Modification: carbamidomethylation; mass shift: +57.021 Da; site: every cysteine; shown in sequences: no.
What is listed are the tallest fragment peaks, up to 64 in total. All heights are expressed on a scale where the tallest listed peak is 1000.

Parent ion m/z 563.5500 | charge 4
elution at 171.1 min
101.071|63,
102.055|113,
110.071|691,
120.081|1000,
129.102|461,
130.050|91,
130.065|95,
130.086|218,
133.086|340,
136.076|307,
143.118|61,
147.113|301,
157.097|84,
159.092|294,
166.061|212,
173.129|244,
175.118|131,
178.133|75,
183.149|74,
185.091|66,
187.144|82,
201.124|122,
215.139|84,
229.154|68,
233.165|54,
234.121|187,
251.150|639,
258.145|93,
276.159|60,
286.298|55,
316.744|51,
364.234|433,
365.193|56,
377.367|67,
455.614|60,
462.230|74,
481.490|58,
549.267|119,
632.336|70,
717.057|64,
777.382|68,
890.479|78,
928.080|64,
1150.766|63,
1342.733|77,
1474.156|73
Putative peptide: IHLVSEPSITHFLQ(deam)VSWEK
Estimated confidence: high, 90%
Mods: deamidation on Q14 | Molecular formula: C105H159N25O30 | Theoretical neutral mass: 2250.1685 Da | Observed mass: 2250.171 Da | Order not shown by the fragments: I1-H2, V4-F12, Q14-V15
Assigned peaks:
ion	m/z
imm. E	102.055
imm. H	110.071
imm. F	120.081
y1-H2O	129.102
y1-NH3	130.086
y1	147.113
int PS-CO	157.097
imm. W	159.092
int SI-CO	173.129
int PS	185.091
int IT-CO	187.144
int SI	201.124
int IT	215.139
b2	251.150
y2-H2O	258.145
y2	276.159
b3	364.234
y3	462.230
y4	549.267
y6	777.382
y7	890.479

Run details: Taxon: Homo sapiens. Conditions of this sample: material: primary fibroblasts; treatment: untreated control; extract: nuclear protein fraction; method: LC-MS/MS Q Exactive, data-dependent, label-free. Enzyme used for proteolysis: trypsin. Frag. method: HCD.